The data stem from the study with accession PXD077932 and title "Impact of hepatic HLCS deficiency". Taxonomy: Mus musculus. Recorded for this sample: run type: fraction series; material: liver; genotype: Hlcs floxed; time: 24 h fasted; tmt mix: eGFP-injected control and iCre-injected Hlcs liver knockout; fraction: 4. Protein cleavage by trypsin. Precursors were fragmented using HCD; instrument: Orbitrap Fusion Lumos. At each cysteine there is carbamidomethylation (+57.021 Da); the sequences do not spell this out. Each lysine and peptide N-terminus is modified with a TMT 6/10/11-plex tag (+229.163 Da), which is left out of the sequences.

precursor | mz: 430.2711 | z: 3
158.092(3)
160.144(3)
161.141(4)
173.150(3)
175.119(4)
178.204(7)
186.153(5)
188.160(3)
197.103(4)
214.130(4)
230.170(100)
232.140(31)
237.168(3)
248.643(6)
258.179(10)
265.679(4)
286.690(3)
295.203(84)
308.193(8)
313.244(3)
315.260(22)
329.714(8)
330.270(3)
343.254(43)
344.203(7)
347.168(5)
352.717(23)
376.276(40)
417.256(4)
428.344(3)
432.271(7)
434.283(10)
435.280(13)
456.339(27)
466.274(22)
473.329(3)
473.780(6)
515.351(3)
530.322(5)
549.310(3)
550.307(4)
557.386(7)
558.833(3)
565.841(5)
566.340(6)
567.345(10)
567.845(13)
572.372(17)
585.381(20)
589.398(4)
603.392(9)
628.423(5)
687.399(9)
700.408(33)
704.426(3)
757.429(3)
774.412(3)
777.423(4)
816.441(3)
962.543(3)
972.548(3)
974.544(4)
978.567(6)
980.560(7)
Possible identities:
#1 ILEN(+0.98)GRK - high, 99%
Modifications: deamidation on N4
Formula: C51[13C]8H103N13[15N]2O16
Error: -0.1 ppm
Matched intensity: 65%
Backbone bonds with an ion: 6 of 6
Protein: Solute carrier organic anion transporter family member 1B2 (Slco1b2, Q9JJL3)
Organism: Mus musculus
Order taken from the database: none
Ion assignments: 214.130 int. GR, 230.170 cleaved tag, 258.179 y_2-NH3(2+), 286.690 y_3-NH3(2+), 295.203 y_3(2+), 315.260 a_1, 343.254 b_1, 344.203 y_4-NH3(2+), 352.717 y_4(2+), 376.276 y_1, 428.344 a_2, 456.339 b_2, 473.780 y_6(2+), 515.351 y_2-NH3, 557.386 a_3, 572.372 y_3-NH3, 585.381 b_3, 589.398 y_3, 687.399 y_4-NH3, 700.408 b_4, 704.426 y_4, 757.429 b_5, 816.441 y_5-NH3